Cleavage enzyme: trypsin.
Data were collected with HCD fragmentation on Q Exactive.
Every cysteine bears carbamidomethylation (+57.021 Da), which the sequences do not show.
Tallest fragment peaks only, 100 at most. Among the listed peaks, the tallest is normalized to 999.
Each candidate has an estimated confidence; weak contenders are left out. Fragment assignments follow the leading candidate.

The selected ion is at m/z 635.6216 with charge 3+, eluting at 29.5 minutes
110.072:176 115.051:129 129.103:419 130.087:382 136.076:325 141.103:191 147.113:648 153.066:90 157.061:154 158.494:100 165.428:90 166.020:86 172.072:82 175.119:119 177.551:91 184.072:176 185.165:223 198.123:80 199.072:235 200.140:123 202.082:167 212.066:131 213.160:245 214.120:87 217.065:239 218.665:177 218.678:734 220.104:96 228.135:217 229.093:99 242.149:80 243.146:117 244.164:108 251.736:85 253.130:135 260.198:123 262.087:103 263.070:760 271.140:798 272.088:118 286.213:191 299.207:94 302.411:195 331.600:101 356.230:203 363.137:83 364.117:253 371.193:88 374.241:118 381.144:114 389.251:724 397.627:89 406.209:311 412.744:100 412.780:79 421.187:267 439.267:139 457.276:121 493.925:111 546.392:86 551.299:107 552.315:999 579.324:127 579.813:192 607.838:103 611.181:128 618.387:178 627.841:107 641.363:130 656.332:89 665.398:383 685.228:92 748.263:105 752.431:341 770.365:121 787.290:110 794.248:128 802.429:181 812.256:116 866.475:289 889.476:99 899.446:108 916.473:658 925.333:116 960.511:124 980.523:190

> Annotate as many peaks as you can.
129.103 y(1)-H2O; 130.087 y(1)-NH3; 136.076 imm. Y; 147.113 y(1); 199.072 b(2)-CH4SO; 263.070 b(2); 364.117 b(3); 389.251 y(2); 552.315 y(3); 611.181 b(5); 665.398 y(4); 752.431 y(5); 794.248 b(7)-H2O; 812.256 b(7); 866.475 y(6); 925.333 b(8); 980.523 y(7)

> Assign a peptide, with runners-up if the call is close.
M(+15.99)DTCSSNLNNSIYK(+114.04)K 99%